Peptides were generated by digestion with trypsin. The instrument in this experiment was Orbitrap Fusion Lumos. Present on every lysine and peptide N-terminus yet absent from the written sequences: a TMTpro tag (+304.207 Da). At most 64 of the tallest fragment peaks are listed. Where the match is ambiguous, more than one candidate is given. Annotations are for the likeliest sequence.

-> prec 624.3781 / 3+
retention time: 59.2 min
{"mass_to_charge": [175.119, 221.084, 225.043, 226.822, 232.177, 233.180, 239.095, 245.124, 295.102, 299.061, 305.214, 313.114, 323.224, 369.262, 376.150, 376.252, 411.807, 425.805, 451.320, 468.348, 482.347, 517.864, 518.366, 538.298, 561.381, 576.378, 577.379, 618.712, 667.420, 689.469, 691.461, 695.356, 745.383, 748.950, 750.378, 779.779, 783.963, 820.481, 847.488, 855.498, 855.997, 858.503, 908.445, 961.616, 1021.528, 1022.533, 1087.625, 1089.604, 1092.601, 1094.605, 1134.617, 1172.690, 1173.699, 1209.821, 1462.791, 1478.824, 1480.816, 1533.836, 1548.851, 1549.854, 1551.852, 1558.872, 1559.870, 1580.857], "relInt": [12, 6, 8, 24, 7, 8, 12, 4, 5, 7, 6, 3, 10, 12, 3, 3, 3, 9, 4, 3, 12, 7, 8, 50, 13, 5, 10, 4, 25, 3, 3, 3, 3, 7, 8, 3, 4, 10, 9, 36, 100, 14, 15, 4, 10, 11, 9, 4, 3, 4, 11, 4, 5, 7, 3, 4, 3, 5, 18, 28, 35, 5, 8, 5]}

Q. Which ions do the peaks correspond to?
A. y1 (175.119), y4 (538.298), y6 (750.378), y8 (908.445), y9 (1021.528), y10 (1134.617), b1²⁺ (369.262), b2²⁺ (425.805), b3²⁺ (482.347), b4²⁺ (517.864), b5²⁺ (561.381), b7²⁺ (667.420), b8²⁺ (748.950), y2-NH3 (245.124), internal PDY (376.150), whole tag (305.214), b4²⁺ 13C (518.366), y9 13C (1022.533)

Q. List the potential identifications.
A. KIIASPDYISR
Conf.: 99%

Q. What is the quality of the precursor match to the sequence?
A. The theoretical value, m/z 624.3797, yields a relative error of -2.6 ppm.